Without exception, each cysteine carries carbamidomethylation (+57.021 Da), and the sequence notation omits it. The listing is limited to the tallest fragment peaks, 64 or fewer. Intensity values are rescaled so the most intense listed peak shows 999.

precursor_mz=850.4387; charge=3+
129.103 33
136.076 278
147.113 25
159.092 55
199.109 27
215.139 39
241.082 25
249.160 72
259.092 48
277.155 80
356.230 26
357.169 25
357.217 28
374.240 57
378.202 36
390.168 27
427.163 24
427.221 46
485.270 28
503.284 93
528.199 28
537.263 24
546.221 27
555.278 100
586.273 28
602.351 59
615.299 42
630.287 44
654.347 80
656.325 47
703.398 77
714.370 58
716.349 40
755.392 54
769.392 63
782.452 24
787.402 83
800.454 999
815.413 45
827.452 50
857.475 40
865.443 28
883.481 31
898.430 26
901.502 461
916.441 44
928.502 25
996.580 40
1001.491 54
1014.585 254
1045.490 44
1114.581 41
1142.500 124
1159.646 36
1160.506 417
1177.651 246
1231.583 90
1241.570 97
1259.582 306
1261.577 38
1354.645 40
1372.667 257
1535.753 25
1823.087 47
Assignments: y1 +K at 147.113, y3 +QV at 374.240, y4 +E at 503.284, y5 +V at 602.351, y6 +T at 703.398, y7 +P at 800.454, y8 +T at 901.502, y9 +L at 1014.585, y10 +Y at 1177.651, b2 +EE at 259.092, b4 +WT at 546.221, b6 +KL at 787.402, b7 +E at 916.441, b8 +E at 1045.490, b9 +D at 1160.506, b10 +V at 1259.582, b10^2+ at 630.287, b11 +L at 1372.667, y1-H2O at 129.103, y3-H2O at 356.230, y3-NH3 at 357.217, y4-H2O at 485.270, y8-H2O at 883.481, y9-H2O at 996.580, y10-H2O at 1159.646, b2-H2O at 241.082, b3-H2O at 427.163, b6-H2O at 769.392, b7-H2O at 898.430, b9-H2O at 1142.500, b10-H2O at 1241.570, b11-H2O at 1354.645, a10 at 1231.583, internal TP at 199.109, internal LT at 215.139, internal LY-CO at 249.160, internal LY at 277.155, internal YLT at 378.202, internal PTVE at 427.221, internal PTVEQ at 555.278, internal PTVEQV at 654.347, imm Y at 136.076, imm W at 159.092
Call: EEWTKLEEDVLYLTPTVEQVK
Assignment confidence: secure
Other contenders: none
Theoretical neutral mass: 2548.2949 Da
Error: -0.2 ppm
Explained intensity: 86%
Cleavages seen: 16 of 20
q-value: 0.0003
Source protein: Cytochrome b-c1 complex subunit 7 (LOC113502006, A0A7E5WG99)
Species: Trichoplusia ni
Stretches of unproven order: W3-T4, K5-L6, Q19-V20

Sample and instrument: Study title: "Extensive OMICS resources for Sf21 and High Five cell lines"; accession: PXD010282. Organisms in this study: Spodoptera frugiperda and Trichoplusia ni. Conditions of this sample: strain: High Five; material: cells; extract: tryptic peptides, high pH reversed-phase prefractionated; method: MaxQuant Andromeda peak list, HCD FTMS. The digesting enzyme was trypsin. Multiply charged fragments may be listed at their singly charged m/z, since the data were charge-deconvoluted.